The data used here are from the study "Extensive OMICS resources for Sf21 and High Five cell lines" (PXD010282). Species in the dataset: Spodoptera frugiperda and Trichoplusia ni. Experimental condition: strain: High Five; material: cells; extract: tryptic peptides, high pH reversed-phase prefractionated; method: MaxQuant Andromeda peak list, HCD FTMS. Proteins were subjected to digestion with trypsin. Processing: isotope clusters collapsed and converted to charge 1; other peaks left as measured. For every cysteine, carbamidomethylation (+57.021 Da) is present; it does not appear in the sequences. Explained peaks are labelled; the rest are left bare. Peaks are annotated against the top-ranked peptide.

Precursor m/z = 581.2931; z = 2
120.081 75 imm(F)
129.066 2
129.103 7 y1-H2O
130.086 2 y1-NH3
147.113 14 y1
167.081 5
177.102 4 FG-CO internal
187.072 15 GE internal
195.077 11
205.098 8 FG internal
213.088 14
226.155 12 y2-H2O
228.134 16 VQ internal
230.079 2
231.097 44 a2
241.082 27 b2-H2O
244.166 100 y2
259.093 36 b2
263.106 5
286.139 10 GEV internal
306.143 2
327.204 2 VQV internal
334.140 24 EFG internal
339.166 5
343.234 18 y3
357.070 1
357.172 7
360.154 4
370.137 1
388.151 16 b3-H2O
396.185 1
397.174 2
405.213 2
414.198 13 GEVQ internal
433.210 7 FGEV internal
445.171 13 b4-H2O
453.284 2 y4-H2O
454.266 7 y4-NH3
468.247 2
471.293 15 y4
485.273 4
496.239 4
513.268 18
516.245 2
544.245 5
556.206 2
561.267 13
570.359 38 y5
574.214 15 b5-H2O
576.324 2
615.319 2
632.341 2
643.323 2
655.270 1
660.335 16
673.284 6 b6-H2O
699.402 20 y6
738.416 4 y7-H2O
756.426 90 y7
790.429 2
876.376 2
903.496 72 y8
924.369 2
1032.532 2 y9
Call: EEFGEVQVPK (prob. 99%)
Monoisotopic mass: 1160.5714 Da | Error: +0.3 ppm | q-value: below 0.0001 | Precursor neutral mass: 1160.572 Da | Stretches of unproven order: none